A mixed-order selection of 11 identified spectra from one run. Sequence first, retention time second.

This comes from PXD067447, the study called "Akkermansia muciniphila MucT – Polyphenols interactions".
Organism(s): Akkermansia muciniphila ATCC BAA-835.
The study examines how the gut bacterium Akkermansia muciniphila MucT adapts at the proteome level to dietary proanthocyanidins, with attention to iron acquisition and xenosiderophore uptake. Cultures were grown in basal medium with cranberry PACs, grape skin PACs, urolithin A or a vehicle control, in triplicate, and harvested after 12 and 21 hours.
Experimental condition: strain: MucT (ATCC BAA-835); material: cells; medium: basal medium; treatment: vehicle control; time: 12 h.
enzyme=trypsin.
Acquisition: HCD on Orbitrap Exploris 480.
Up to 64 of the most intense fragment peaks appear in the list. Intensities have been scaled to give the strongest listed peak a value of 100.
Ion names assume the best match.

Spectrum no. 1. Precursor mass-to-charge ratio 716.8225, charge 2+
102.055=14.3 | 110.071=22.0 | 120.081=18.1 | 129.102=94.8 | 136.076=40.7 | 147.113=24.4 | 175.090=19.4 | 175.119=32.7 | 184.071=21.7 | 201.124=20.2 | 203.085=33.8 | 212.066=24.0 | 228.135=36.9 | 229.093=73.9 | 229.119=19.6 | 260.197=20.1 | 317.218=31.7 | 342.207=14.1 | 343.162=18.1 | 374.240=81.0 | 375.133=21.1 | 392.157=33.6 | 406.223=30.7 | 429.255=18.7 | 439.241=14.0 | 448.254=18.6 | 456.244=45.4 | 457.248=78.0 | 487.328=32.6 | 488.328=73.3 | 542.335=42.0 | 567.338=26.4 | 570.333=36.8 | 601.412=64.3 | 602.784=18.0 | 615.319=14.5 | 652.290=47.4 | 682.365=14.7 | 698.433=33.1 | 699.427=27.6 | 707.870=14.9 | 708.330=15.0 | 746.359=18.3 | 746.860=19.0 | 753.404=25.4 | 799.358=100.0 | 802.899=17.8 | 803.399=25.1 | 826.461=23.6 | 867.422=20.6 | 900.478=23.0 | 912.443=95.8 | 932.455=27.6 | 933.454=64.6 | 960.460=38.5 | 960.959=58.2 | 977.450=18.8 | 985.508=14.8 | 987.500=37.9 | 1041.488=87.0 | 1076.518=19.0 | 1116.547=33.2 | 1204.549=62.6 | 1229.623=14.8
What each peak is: 175.119 (y1 +R), 406.223 (y3 +KC), 652.290 (y5 +MD), 799.358 (y6 +F), 912.443 (y7 +L), 1041.488 (y8 +E), 1204.549 (y9 +Y), 602.784 (y9++), 229.093 (b2 +NN), 392.157 (b3 +Y), 212.066 (b2-NH3), 375.133 (b3-NH3), 102.055 (immonium E), 120.081 (immonium F), 136.076 (immonium Y)
Suggested sequence: NNYELFMDKCR
Match confidence: firm, 99%
Another precursor seems to contribute: AMIESFADHVGVR/2 at m/z 716.36, with 203.085 (b2), 567.338 (y5), 682.365 (y6), 753.404 (y7), 987.500 (y9), 1116.547 (y10), 1229.623 (y11)
Elution time: 27.9 minutes

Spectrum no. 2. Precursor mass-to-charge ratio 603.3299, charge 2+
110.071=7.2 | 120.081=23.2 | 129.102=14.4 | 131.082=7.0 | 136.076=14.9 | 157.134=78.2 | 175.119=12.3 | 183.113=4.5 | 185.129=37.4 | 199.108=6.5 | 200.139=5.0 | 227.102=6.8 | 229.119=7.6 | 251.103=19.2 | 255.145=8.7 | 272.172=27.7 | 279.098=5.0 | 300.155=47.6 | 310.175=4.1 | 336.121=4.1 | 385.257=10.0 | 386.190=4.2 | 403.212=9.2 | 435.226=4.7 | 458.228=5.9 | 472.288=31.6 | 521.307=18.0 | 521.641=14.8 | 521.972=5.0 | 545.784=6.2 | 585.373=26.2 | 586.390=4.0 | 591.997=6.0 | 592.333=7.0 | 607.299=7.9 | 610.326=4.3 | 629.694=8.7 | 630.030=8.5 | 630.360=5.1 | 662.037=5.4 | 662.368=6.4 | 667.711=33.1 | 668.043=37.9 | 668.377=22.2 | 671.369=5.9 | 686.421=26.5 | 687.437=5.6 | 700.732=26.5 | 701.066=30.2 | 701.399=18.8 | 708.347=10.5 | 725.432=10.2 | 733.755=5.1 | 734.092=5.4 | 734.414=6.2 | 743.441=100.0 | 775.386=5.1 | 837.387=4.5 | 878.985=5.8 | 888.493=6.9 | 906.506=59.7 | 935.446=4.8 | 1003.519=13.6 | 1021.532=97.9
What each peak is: 175.119 (y1 +R), 272.172 (y2 +P), 385.257 (y3 +I), 472.288 (y4 +S), 585.373 (y5 +L), 686.421 (y6 +T), 743.441 (y7 +G), 906.506 (y8 +Y), 1021.532 (y9 +D), 185.129 (b2 +AL), 300.155 (b3 +D), 255.145 (y2-NH3), 725.432 (y7-H2O), 888.493 (y8-H2O), 1003.519 (y9-H2O), 157.134 (a2), 229.119 (internal-LD), 251.103 (internal-DY-CO), 279.098 (internal-DY), 336.121 (internal-DYG), 435.226 (internal-YGTL), 136.076 (immonium Y)
Suggested sequence: ALDYGTLSIPR
Match confidence: firm, 99%
Elution time: 30.5 minutes

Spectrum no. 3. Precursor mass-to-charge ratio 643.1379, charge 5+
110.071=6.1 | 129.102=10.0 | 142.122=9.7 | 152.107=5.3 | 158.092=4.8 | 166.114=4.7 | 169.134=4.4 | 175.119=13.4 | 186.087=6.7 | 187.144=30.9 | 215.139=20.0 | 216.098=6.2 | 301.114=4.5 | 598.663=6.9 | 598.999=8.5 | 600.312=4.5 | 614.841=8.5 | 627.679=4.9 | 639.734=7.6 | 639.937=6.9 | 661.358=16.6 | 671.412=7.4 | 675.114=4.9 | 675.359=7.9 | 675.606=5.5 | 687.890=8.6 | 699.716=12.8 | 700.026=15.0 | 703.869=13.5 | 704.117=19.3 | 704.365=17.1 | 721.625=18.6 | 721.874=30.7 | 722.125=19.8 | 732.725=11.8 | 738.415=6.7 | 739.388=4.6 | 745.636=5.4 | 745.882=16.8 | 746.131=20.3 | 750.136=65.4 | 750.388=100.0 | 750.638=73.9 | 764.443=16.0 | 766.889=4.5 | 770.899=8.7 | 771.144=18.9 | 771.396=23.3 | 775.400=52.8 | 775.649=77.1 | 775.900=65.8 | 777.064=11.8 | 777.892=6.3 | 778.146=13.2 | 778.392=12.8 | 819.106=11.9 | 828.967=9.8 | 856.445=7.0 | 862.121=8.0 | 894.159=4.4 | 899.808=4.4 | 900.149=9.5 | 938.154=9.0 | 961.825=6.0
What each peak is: 175.119 (y1 +R), 166.114 (y2++ +R), 671.412 (y11++), 764.443 (y12++ +W), 828.967 (y13++ +E), 598.663 (y14+++ +H), 627.679 (y15+++ +S), 661.358 (y16+++ +T), 732.725 (y18+++ +VD), 819.106 (y20+++ +KM), 862.121 (y21+++ +E), 899.808 (y22+++ +L), 938.154 (y23+++ +D), 961.825 (y24+++ +A), 600.312 (y25^5 +N), 215.139 (b2 +LT), 158.092 (y1-NH3), 187.144 (a2), 639.734 (precursor-NH3^5), 110.071 (immonium H), 598.999 (y14+++ iso1), 639.937 (precursor-NH3^5 iso1), 900.149 (y22+++ iso1)
Suggested sequence: LTNADLEKMVDTSHEWIIERTGIVERR
Match confidence: firm, 99%
Elution time: 39.8 minutes

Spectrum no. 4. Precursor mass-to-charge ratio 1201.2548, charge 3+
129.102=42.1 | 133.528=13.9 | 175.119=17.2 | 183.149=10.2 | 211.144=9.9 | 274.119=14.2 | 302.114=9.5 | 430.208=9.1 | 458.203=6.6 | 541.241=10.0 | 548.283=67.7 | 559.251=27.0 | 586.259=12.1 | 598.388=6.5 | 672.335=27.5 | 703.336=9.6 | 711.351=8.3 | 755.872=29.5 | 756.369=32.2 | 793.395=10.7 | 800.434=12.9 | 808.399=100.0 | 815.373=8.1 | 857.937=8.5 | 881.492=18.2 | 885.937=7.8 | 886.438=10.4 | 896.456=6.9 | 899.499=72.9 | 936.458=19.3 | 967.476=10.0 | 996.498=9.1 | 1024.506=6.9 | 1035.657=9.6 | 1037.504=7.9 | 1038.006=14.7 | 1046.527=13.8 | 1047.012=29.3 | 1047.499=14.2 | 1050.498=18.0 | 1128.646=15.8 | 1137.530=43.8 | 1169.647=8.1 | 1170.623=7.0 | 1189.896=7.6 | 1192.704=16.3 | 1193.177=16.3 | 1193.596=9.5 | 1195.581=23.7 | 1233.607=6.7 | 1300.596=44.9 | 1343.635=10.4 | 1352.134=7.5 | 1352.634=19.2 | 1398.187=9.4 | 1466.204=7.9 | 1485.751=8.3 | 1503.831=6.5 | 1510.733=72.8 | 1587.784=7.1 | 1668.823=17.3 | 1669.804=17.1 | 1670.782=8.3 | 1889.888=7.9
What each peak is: 175.119 (y1 +R), 548.283 (y4 +PFE), 711.351 (y5 +Y), 808.399 (y6 +P), 936.458 (y7 +Q), 1050.498 (y8 +N), 1137.530 (y9 +S), 1300.596 (y10 +Y), 1510.733 (y12 +PI), 755.872 (y12++), 1668.823 (y14 +GT), 1352.134 (y23++), 302.114 (b2 +DW), 430.208 (b3 +K), 559.251 (b4 +E), 672.335 (b5 +I), 800.434 (b6 +K), 899.499 (b7 +V), 1170.623 (b10 +PSS), 793.395 (b13++ +WQT), 885.937 (b15++ +QG), 967.476 (b16++ +Y), 541.241 (b4-H2O), 881.492 (b7-H2O), 1037.504 (b18-H2O++), 1038.006 (b18-NH3++), 274.119 (a2), 1195.581 (precursor-NH3+++), 183.149 (internal-PI-CO), 211.144 (internal-PI), 458.203 (internal-PSSW), 586.259 (internal-PSSWQ), 703.336 (internal-PIYSNQ), 756.369 (y12++ iso1), 886.438 (b15++ iso1), 1352.634 (y23++ iso1)
Suggested sequence: DWKEIKVPSSWQTQGYGTPIYSNQPYPFER
Match confidence: firm, 99%
Elution time: 37.8 minutes

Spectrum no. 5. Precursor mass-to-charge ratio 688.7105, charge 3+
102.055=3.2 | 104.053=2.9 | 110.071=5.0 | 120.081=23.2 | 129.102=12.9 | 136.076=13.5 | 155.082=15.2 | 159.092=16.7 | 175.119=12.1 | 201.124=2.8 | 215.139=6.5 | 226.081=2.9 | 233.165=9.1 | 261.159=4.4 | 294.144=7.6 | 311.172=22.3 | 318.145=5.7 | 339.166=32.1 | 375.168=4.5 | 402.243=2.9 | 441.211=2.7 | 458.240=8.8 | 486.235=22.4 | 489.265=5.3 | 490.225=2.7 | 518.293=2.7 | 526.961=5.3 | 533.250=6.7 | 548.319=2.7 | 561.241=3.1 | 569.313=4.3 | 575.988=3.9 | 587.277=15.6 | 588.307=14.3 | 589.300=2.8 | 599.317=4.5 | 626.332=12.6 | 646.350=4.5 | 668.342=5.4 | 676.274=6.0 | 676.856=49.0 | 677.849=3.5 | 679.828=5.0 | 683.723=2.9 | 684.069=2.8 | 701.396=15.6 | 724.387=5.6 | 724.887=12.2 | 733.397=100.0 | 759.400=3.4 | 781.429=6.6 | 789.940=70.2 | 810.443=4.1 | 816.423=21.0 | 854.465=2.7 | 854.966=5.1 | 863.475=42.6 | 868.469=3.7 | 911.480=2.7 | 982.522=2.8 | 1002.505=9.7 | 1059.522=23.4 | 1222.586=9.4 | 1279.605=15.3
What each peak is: 175.119 (y1 +R), 569.313 (y9++), 626.332 (y10++ +N), 676.856 (y11++ +T), 733.397 (y12++ +L), 789.940 (y13++ +I), 863.475 (y14++ +F), 575.988 (y14+++), 226.081 (b2 +[Gln->pyro-Glu]-QN), 339.166 (b3 +I), 486.235 (b4 +F), 599.317 (b5 +I), 668.342 (y11-NH3++), 724.387 (y12-H2O++), 724.887 (y12-NH3++), 781.429 (y13-NH3++), 854.465 (y14-H2O++), 854.966 (y14-NH3++), 311.172 (a3), 458.240 (a4), 215.139 (internal-LT), 233.165 (internal-IF-CO), 261.159 (internal-IF), 102.055 (immonium E), 110.071 (immonium H), 120.081 (immonium F)
Suggested sequence: [Gln->pyro-Glu]-QNIFILTNHLQEAEVRR
Match confidence: good, 90%
Elution time: 38.4 minutes

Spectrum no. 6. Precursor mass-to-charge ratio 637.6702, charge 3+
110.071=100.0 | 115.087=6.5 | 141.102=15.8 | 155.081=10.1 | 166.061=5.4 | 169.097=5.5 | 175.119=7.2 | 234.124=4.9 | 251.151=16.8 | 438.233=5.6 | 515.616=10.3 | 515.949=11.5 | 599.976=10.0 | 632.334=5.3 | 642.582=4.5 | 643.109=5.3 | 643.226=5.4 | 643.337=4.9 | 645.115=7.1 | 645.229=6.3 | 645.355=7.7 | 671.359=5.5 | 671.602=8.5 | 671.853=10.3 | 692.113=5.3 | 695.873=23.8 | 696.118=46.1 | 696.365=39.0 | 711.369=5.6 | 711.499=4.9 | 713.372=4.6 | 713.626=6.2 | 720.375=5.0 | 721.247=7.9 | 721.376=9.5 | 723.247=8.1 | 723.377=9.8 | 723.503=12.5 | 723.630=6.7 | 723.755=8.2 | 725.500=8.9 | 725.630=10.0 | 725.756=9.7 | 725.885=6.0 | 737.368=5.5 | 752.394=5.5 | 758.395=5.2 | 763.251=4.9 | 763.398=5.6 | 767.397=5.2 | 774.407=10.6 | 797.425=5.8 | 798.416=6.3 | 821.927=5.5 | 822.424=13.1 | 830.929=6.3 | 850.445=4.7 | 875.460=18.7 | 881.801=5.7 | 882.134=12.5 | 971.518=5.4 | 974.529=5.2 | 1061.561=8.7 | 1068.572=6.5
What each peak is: 175.119 (y1 +R), 774.407 (y6), 875.460 (y7 +T), 438.233 (y7++), 974.529 (y8 +V), 1061.561 (y9 +S), 830.929 (y14++), 599.976 (y15+++ +H), 251.151 (b2 +LH), 850.445 (b7), 821.927 (y14-H2O++), 822.424 (y14-NH3++), 110.071 (immonium H)
Suggested sequence: LHQQETLSVTEEKNVR
Match confidence: firm, 99%
Elution time: 13.4 minutes

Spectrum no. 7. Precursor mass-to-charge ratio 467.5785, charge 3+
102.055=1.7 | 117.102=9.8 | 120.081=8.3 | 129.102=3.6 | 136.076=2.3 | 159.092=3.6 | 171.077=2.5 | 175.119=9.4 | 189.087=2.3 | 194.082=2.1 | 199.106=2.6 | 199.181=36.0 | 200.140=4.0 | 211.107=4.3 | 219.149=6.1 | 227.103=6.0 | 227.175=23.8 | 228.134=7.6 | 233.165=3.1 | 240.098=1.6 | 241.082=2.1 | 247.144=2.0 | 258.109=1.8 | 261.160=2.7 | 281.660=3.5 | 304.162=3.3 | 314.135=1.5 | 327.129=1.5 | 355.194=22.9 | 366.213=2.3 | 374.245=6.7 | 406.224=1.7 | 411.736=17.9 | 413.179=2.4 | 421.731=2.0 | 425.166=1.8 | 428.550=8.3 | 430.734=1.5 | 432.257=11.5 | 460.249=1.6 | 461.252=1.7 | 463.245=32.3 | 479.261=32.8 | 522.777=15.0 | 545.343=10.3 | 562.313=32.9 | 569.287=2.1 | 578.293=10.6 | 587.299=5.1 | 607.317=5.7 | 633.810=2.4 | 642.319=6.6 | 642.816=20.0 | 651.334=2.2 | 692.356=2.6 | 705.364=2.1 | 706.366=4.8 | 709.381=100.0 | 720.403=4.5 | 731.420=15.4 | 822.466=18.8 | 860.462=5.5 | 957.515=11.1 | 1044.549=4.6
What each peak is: 175.119 (y1 +R), 304.162 (y2 +E), 432.257 (y3 +K), 545.343 (y4 +L), 731.420 (y5 +W), 366.213 (y5++), 860.462 (y6 +E), 430.734 (y6++), 957.515 (y7 +P), 479.261 (y7++), 1044.549 (y8 +S), 522.777 (y8++), 587.299 (y9++ +E), 651.334 (y10++ +Q), 228.134 (b2 +VQ), 421.731 (y6-H2O++), 578.293 (y9-H2O++), 642.319 (y10-H2O++), 642.816 (y10-NH3++), 211.107 (b2-NH3), 200.140 (a2), 314.135 (internal-ESP), 413.179 (internal-PEW), 102.055 (immonium E), 159.092 (immonium W)
Suggested sequence: VQESPEWLKER
Match confidence: firm, 99%
Another precursor seems to contribute: ILFVGCKR/2 at m/z 468.28, with 227.175 (b2), 374.245 (b3), 406.224 (y3), 463.245 (y4), 562.313 (y5), 709.381 (y6), 822.466 (y7)
Elution time: 21.2 minutes

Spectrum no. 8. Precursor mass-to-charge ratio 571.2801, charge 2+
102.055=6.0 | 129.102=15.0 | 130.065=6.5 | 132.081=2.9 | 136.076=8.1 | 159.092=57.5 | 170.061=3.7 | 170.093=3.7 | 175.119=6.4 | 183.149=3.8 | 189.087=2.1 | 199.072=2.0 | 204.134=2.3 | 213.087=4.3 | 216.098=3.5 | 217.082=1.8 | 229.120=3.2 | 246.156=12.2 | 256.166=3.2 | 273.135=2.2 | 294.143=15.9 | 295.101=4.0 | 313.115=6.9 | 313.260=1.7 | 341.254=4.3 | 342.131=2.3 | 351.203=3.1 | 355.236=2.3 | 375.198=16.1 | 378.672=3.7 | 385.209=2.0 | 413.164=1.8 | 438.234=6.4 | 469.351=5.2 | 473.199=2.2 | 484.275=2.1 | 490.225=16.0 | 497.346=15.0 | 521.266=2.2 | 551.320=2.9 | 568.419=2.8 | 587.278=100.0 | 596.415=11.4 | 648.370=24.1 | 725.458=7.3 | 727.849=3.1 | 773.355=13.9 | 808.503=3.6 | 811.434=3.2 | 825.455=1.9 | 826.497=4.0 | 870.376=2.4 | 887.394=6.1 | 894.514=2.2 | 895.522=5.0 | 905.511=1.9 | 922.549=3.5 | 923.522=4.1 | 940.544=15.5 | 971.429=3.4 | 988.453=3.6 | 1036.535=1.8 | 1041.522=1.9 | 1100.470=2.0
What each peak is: 204.134 (y2 +GK), 351.203 (y3 +F), 438.234 (y4 +S), 551.320 (y5 +L), 648.370 (y6 +P), 811.434 (y7 +Y), 217.082 (b2 +ES), 129.102 (y1-H2O), 199.072 (b2-H2O), 313.115 (b3-H2O), 102.055 (a1), 189.087 (a2), 136.076 (immonium Y)
Suggested sequence: ESNYPLSFGK
Match confidence: firm, 99%
Another precursor seems to contribute: KIVGVVETNWPDEAR/3 at m/z 571.64, with 175.119 (y1), 246.156 (y2), 341.254 (b3), 375.198 (y3), 490.225 (y4), 497.346 (b5), 587.278 (y5), 596.415 (b6), 725.458 (b7), 773.355 (y6), 826.497 (b8), 887.394 (y7), 940.544 (b9), 988.453 (y8)
Elution time: 26.5 minutes

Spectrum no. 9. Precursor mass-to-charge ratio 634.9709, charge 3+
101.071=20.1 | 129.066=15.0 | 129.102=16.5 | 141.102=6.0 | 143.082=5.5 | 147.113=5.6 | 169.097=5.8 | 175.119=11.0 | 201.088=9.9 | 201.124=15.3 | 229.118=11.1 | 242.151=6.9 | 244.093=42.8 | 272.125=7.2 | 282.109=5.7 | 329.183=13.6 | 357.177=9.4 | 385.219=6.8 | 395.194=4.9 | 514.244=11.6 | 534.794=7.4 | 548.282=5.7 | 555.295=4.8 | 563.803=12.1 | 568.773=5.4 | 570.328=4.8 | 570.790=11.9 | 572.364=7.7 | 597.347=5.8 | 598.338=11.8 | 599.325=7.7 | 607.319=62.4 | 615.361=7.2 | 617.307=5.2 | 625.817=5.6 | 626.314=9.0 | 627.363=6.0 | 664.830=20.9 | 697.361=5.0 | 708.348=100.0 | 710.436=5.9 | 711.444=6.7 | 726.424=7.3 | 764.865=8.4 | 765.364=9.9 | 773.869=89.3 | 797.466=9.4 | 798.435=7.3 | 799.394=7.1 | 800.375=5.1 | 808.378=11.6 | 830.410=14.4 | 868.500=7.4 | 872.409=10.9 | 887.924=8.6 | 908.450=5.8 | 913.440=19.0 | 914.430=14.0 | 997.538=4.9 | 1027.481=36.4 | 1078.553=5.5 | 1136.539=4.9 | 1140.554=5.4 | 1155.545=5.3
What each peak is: 175.119 (y1 +R), 572.364 (y4 +RQL), 563.803 (y10++), 607.319 (y11++ +S), 664.830 (y12++ +D), 708.348 (y13++ +S), 773.869 (y14++ +M), 830.410 (y15++ +L), 887.924 (y16++ +D), 129.066 (b2 +GA), 244.093 (b3 +D), 357.177 (b4 +L), 764.865 (y14-H2O++), 914.430 (y17-H2O++), 101.071 (a2), 329.183 (a4), 141.102 (internal-PA-CO), 143.082 (internal-AA), 169.097 (internal-PA), 201.088 (internal-AE), 201.124 (internal-DL-CO), 229.118 (internal-DL), 242.151 (internal-QL), 272.125 (internal-AAE), 765.364 (y14-H2O++ iso1)
Suggested sequence: GADLMSDSPAAAEDRQLR
Match confidence: firm, 99%
Elution time: 22.6 minutes

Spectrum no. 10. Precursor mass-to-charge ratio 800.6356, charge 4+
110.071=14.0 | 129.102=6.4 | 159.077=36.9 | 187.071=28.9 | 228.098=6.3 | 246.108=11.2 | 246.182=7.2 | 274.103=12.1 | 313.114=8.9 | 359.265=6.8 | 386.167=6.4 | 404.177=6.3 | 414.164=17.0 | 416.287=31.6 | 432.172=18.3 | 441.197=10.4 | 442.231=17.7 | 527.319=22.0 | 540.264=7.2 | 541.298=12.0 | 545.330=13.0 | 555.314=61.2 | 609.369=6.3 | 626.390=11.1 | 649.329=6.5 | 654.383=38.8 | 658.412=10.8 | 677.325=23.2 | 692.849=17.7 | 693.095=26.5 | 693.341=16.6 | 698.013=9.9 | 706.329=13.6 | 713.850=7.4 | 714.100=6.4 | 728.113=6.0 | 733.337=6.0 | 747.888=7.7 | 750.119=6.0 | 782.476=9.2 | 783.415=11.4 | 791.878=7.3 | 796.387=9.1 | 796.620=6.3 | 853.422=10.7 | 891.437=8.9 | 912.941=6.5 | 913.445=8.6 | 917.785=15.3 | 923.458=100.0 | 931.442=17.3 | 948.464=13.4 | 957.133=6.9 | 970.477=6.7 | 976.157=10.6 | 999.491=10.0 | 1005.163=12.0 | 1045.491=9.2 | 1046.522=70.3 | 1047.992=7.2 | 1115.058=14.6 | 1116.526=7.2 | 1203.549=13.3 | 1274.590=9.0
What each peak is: 733.337 (y6), 931.442 (y8 +PT), 1045.491 (y9 +N), 1116.526 (y10 +A), 1203.549 (y11 +S), 1274.590 (y12 +A), 706.329 (y13++ +H), 912.941 (y18++), 948.464 (y19++ +A), 1046.522 (y21++ +PV), 698.013 (y21+++), 1115.058 (y22++ +H), 853.422 (y25+++ +DDV), 923.458 (y27+++ +PL), 957.133 (y28+++ +T), 976.157 (y29+++ +G), 1005.163 (y30+++ +S), 187.071 (b2 +DA), 274.103 (b3 +S), 432.172 (b5 +GT), 913.445 (y8-H2O), 313.114 (b4-H2O), 414.164 (b5-H2O), 159.077 (a2), 246.108 (a3), 404.177 (a5), 796.387 (precursor-NH3++++), 441.197 (internal-PLDD), 540.264 (internal-PLDDV), 677.325 (internal-PLDDVH), 110.071 (immonium H)
Suggested sequence: DASGTPLDDVHPVAGGTVVHASANPTHSNYGR
Match confidence: firm, 99%
Elution time: 22.3 minutes

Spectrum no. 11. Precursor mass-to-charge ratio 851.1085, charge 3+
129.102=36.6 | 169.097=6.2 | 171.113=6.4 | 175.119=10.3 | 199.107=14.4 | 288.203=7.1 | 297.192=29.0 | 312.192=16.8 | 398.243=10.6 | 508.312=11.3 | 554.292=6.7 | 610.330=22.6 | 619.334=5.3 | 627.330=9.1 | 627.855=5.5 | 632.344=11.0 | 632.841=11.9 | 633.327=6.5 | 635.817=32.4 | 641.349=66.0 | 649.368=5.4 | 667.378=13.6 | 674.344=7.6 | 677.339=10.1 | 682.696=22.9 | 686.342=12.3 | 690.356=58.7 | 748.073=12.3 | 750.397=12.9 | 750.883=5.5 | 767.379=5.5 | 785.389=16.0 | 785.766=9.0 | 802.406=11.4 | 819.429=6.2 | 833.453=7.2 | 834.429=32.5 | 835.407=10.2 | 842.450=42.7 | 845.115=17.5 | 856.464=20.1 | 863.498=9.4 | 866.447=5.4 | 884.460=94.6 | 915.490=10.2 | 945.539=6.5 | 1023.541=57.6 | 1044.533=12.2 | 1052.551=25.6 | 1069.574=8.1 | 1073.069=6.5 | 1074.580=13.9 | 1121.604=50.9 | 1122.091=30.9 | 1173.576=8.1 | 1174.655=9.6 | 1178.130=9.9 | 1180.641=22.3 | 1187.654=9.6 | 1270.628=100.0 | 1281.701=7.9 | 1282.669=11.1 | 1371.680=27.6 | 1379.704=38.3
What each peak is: 175.119 (y1 +R), 288.203 (y2 +L), 674.344 (y5 +QEE), 802.406 (y6 +Q), 915.490 (y7 +L), 1044.533 (y8 +E), 1173.576 (y9 +E), 1270.628 (y10 +P), 635.817 (y10++), 1371.680 (y11 +T), 686.342 (y11++), 834.429 (y14++ +PAK), 785.389 (b8), 884.460 (b9 +V), 1052.551 (b11 +PA), 1180.641 (b12 +K), 1281.701 (b13 +T), 641.349 (b13++), 677.339 (y11-H2O++), 767.379 (b8-H2O), 866.447 (b9-H2O), 632.344 (b13-H2O++), 632.841 (b13-NH3++), 856.464 (a9), 169.097 (internal-PA), 171.113 (internal-TP-CO), 199.107 (internal-TP), 297.192 (internal-PAK), 398.243 (internal-PAKT)
Suggested sequence: AAARQEASVPAKTPEELQQEELR
Match confidence: firm, 99%
Elution time: 19.4 minutes